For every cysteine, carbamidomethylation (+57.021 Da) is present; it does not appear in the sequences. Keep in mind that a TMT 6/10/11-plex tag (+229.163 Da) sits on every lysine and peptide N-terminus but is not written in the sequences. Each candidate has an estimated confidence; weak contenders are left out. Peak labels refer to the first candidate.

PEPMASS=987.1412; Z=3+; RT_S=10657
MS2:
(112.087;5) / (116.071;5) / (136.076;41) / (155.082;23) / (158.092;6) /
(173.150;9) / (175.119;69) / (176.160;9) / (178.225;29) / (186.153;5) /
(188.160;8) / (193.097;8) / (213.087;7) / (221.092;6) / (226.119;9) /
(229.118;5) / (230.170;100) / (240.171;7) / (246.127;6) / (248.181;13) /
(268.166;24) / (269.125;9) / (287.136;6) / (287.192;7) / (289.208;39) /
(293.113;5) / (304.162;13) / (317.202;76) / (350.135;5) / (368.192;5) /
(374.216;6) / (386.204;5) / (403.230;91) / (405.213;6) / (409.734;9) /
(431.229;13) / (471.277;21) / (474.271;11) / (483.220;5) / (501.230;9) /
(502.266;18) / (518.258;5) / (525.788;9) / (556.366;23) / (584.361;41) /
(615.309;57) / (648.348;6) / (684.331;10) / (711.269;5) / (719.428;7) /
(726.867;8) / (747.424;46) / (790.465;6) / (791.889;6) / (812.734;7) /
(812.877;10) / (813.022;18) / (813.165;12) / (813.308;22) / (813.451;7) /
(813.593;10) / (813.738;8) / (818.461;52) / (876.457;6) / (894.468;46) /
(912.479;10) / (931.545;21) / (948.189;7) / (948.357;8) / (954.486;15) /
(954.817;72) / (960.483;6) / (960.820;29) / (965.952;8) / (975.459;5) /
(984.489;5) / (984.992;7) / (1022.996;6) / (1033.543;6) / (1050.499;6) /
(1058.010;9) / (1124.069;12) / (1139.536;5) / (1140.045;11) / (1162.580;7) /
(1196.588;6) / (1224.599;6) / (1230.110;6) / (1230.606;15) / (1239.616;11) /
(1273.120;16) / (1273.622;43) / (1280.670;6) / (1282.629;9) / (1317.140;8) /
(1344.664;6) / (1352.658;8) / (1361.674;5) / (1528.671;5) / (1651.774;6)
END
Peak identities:
  230.170 whole tag
  403.230 y_3
  317.202 b_1
  175.119 y_1
  615.309 y_5
  818.461 b_6
  747.424 b_5
  894.468 y_8-H3PO4
  1273.622 y_22-H3PO4(2+) 13C
  136.076 Imm-Y
  584.361 b_4
  289.208 a_1
  268.166 int(PGL)
  556.366 a_4
  155.082 int(PG)
  471.277 b_3
  931.545 b_7
  502.266 int(PGLYA)
  1273.120 y_22-H3PO4(2+)
  954.486 parent-H3PO4(3+)
  1230.606 b_20-H3PO4(2+) 13C
  431.229 int(PGLY)
  304.162 y_2
  1124.069 b_18-H3PO4(2+)
  1140.045 y_19-H3PO4(2+) 13C
  684.331 y_6-H3PO4
  525.788 y_9-H3PO4(2+)
  1058.010 y_18-H3PO4(2+)
  501.230 y_4-NH3
  965.952 y_16-H3PO4(2+)
  193.097 int(GY-CO)
  726.867 y_12-H3PO4(2+)
  213.087 int(PD)
  984.992 b_15(2+) 13C
  719.428 a_5
  790.465 a_6
  1224.599 y_21-H3PO4(2+)
  1280.670 b_10
  287.136 y_2-NH3
  221.092 int(GY)
  405.213 int(GLYA)
  158.092 y_1-NH3
  1230.110 b_20-H3PO4(2+)
  518.258 y_4
  984.489 b_15(2+)
  386.204 y_3-NH3
  293.113 int(YE)
  112.087 Imm-R-NH3
  350.135 int(GYE)
  229.118 int(VE)
  1139.536 y_19-H3PO4(2+)
Proposed peptide: SPGLYAIGYEECIERPLS(ph)PDVER
Chance of being right: 0.99
Modified residues: phosphorylation on S18 | Calculated monoisotopic mass: 2958.4037 Da | Error: -0.7 ppm | Backbone bonds with an ion: 13 of 22

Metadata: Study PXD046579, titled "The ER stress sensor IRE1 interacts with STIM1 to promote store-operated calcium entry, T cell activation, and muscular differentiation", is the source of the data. Origin (species): Mus musculus. Phosphoproteomic comparison of IRE1 knockout mouse embryonic fibroblasts with knockout cells re-expressing HA-tagged IRE1, grown in 25 mM glucose medium. Biological replicates of both genotypes were TMT-labelled, pooled and analysed in a single multiplexed run after phosphopeptide enrichment. Experimental condition: strain: mouse embryonic fibroblasts; material: cells; medium: 25 mM glucose medium; extract: Fe-NTA phosphopeptide enrichment; mixed genotypes: IRE1 knockout and IRE1 knockout with IRE1-HA re-expression. The protein sample was treated with trypsin for digestion. Fragmentation was carried out by HCD, with Orbitrap Fusion Lumos as the instrument.